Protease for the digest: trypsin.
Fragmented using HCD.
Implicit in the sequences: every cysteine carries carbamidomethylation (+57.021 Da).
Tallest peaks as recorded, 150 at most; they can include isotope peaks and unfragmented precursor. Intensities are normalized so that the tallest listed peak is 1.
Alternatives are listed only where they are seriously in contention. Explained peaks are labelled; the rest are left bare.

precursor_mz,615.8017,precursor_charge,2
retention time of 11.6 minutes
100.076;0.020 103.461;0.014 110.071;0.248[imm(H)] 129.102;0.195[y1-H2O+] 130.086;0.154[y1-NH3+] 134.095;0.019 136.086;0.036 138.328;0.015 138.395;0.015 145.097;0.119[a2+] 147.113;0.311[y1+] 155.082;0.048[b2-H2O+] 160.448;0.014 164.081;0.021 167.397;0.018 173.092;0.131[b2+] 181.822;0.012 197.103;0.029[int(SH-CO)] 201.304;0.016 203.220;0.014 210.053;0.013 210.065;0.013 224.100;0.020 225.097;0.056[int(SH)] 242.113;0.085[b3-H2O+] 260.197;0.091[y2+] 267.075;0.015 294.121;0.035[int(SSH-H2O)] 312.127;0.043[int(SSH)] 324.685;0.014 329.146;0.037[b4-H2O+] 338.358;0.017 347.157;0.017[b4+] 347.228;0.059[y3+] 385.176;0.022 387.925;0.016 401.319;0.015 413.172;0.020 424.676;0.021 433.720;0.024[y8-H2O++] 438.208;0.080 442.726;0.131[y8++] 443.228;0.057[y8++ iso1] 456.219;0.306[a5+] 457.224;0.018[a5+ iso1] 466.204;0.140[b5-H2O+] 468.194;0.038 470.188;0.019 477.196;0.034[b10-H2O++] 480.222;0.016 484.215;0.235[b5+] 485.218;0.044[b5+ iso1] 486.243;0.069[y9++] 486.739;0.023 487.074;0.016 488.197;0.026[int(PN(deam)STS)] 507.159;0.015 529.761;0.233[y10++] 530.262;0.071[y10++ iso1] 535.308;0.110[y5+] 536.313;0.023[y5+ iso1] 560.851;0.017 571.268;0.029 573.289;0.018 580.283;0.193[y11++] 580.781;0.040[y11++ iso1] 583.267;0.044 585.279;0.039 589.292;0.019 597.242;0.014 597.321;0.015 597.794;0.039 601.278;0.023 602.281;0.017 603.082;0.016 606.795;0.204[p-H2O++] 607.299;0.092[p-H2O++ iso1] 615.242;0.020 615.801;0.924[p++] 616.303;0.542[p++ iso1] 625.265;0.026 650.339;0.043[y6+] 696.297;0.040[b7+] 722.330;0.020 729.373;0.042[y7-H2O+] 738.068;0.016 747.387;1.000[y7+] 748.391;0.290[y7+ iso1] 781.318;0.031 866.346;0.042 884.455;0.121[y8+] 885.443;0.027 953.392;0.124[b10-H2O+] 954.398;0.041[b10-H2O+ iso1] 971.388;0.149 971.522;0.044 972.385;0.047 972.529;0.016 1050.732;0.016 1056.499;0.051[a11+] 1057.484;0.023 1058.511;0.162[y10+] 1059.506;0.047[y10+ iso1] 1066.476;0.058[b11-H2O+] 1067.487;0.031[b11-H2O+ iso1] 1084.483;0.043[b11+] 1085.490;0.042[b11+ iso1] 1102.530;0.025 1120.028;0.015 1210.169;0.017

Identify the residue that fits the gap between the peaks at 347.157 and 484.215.
Here the gap is 137.058, a match for histidine (H) with its residue mass of 137.059.

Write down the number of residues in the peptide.
The peptide has 12 residues.

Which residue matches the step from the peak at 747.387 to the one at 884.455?
A residue mass of 137.059, that of histidine (H), matches the observed gap of 137.068.

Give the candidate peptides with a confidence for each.
ATSSHPN(deam)STSLK
Confidence: almost certain
Next best: none in contention

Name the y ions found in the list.
y1, y2, y3, y5, y6, y7, y8, y9, y10 and y11.

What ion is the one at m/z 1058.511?
m/z: 1058.511 | Ion: y10+ | Description: the last 10 residues (SSHPNSTSLK), charge 1+